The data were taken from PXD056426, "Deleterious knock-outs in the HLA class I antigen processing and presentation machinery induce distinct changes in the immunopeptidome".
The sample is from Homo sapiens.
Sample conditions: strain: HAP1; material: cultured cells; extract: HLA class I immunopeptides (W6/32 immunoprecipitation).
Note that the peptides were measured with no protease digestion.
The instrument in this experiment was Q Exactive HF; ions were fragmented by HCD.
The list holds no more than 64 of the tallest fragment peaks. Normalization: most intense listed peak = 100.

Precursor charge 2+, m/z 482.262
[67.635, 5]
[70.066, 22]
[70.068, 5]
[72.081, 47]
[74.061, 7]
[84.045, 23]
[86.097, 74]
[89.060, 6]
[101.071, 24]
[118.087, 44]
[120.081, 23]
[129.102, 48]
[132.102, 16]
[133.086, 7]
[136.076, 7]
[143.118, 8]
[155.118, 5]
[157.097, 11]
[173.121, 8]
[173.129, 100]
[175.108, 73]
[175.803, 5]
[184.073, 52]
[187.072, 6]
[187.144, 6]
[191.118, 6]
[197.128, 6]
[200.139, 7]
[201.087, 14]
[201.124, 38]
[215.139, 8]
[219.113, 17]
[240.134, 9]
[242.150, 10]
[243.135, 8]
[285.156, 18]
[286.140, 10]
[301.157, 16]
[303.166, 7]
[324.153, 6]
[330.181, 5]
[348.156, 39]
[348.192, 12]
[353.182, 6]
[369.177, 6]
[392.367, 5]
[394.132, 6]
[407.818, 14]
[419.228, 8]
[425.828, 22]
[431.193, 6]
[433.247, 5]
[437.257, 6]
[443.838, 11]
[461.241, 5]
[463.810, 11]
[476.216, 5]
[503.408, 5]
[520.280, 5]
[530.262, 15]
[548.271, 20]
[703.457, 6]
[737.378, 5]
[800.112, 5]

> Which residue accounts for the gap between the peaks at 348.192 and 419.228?
Taking the difference yields 71.036, in agreement with alanine (A), residue mass 71.037.

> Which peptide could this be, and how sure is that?
TVFAEIQGV (confidence 99%)

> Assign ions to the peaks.
72.08 -> V immonium, 74.06 -> a1, 84.05 -> E-H2O immonium, 86.10 -> L/I immonium, 101.07 -> Q immonium, 118.09 -> y1, 120.08 -> F immonium, 157.10 -> y2-H2O, 173.13 -> a2, 175.11 -> y2, 191.12 -> int. FA-CO, 201.09 -> int. AE, 201.12 -> b2, 215.14 -> int. EI-CO, 219.11 -> int. FA, 242.15 -> int. IQ, 243.14 -> int. EI, 285.16 -> y3-H2O, 286.14 -> y3-NH3, 303.17 -> y3, 330.18 -> b3-H2O, 348.16 -> int. FAE, 348.19 -> b3, 419.23 -> b4, 461.24 -> int. FAEI, 520.28 -> a5, 530.26 -> b5-H2O, 548.27 -> b5

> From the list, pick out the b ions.
b2, b3, b4 and b5.